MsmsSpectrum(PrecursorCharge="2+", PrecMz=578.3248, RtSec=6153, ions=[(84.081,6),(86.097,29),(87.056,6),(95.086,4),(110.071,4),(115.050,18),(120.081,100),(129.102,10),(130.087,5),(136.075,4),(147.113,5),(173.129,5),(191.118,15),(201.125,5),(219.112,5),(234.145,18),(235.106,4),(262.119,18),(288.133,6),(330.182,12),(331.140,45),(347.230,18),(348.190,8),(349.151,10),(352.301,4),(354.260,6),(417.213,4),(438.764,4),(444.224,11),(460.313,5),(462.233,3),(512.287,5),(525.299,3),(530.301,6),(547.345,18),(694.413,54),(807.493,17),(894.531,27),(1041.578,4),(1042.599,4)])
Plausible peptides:
1. [Carbamyl]-AFSLFSILSK 0.99
Mods: carbamylation on the N-terminus | Formula: C55H86N12O15 | Monoisotopic mass: 1154.6336 Da | Explained intensity: 87% | Backbone bonds with an ion: 9 of 9 | Species: Homo sapiens | Observed mass: 1154.635 Da | Stretches of unproven order: none
Peak assignments: [(120.081, "imm(F)"), (694.413, "y6"), (331.140, "b3-H2O"), (86.097, "imm(L/I)"), (894.531, "y8"), (547.345, "y5"), (347.230, "y3"), (115.050, "b1"), (234.145, "y2"), (262.119, "b2"), (807.493, "y7"), (330.182, "internal FSL-H2O"), (444.224, "b4-H2O"), (349.151, "b3"), (129.102, "y1-H2O"), (348.190, "internal FSL"), (84.081, "imm(K-NH3)"), (87.056, "a1"), (173.129, "internal SL-CO"), (460.313, "y4"), (201.125, "internal SL"), (130.087, "y1-NH3"), (147.113, "y1"), (235.106, "internal FS"), (438.764, "y8-H2O++"), (462.233, "b4")]

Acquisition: The sample material stems from Homo sapiens. Recorded for this sample: strain: U2OS; treatment: untreated; time: 0 h; extract: His10-SUMO-2 conjugate purification (denaturing). The digestion used trypsin. Fragmentation mode: HCD.